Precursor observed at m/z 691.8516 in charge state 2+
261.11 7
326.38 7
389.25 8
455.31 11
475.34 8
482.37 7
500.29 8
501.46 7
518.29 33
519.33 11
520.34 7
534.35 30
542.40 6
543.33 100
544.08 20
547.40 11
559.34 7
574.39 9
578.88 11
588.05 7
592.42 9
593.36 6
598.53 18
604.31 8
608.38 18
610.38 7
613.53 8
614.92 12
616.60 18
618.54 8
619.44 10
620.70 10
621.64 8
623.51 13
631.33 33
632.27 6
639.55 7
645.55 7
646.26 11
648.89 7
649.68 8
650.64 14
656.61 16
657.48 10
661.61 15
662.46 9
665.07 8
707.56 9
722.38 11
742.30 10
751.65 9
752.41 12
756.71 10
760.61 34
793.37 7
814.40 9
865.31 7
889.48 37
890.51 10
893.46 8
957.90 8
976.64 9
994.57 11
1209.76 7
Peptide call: [-17.0265]-QWPVEEIETLR
Probability: 0.50
Not ruled out: [-17.0265]-QWPVEELETLR (prob. 0.50)
Neutral mass: 1381.689 Da
Peak annotations, assuming the first:
261.11 7 ?
326.38 7 ?
389.25 8 y3
455.31 11 ?
475.34 8 ?
482.37 7 ?
500.29 8 y4-H2O
501.46 7 ?
518.29 33 y4
519.33 11 y4+i
520.34 7 ?
534.35 30 ?
542.40 6 ?
543.33 100 y9^2
544.08 20 ?
547.40 11 ?
559.34 7 ?
574.39 9 ?
578.88 11 ?
588.05 7 ?
592.42 9 ?
593.36 6 ?
598.53 18 ?
604.31 8 ?
608.38 18 ?
610.38 7 ?
613.53 8 y5-H2O
614.92 12 ?
616.60 18 ?
618.54 8 ?
619.44 10 ?
620.70 10 ?
621.64 8 ?
623.51 13 b5
631.33 33 y5
632.27 6 y5+i
639.55 7 ?
645.55 7 ?
646.26 11 ?
648.89 7 ?
649.68 8 ?
650.64 14 ?
656.61 16 ?
657.48 10 ?
661.61 15 ?
662.46 9 ?
665.07 8 ?
707.56 9 ?
722.38 11 ?
742.30 10 ?
751.65 9 ?
752.41 12 b6
756.71 10 ?
760.61 34 y6
793.37 7 ?
814.40 9 ?
865.31 7 b7
889.48 37 y7
890.51 10 y7+i
893.46 8 ?
957.90 8 ?
976.64 9 b8-H2O
994.57 11 b8
1209.76 7 ?

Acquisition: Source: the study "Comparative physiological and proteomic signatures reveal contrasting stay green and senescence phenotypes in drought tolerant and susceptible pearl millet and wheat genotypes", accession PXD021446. Species in the dataset: Triticum aestivum and [Pennisetum] glaucum subsp. monodii. The peptides come from proteins digested with trypsin. Data were collected with CID fragmentation on LTQ Orbitrap Elite. Fragment masses are of low resolution, good to about 0.5 m/z.